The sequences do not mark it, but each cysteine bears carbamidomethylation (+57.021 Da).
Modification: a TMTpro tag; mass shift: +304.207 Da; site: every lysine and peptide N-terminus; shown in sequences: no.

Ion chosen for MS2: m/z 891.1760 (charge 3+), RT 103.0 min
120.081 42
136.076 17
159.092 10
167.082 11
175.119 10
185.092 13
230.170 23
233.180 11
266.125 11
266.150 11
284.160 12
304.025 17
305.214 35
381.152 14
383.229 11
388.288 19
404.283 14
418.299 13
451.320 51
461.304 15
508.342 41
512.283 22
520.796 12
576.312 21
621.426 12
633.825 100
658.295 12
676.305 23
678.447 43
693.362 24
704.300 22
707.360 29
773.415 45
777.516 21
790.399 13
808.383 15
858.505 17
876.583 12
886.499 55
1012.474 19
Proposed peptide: TFYGLHQDFPSVVVVGLGK - 0.99
Modified residues: only the fixed ones; Share of listed intensity explained: 72%; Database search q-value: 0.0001; Protein match: Cytosol aminopeptidase (Lap3, Q68FS4); Residues: 85-103; Measured neutral mass: 2670.506 Da; Stretches of unproven order: T1-G4, P10-V13
Peaks accounted for: immonium F = 120.081 | immonium Y = 136.076 | internal-PS-H2O = 167.082 | internal-PS = 185.092 | internal-HQ = 266.125 | internal-PSV-H2O = 266.150 | internal-PSV = 284.160 | cleaved tag = 305.214 | internal-HQD = 381.152 | internal-PSVV = 383.229 | y1 = 451.320 | y2 = 508.342 | b6²⁺ = 512.283 | b7²⁺ = 576.312 | y3 = 621.426 | b8²⁺ = 633.825 | y4 = 678.447 | b9²⁺ = 707.360 | b4 = 773.415 | y5 = 777.516 | b11-H2O²⁺ = 790.399 | a5 = 858.505 | y6 = 876.583 | b5 = 886.499

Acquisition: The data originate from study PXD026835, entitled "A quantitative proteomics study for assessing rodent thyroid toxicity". Organism: Rattus norvegicus. Recorded for this sample: strain: Wistar (RjHan:WI), male; material: liver; fraction: 2. The proteins were cleaved with trypsin. Data were collected with HCD fragmentation on Q Exactive HF.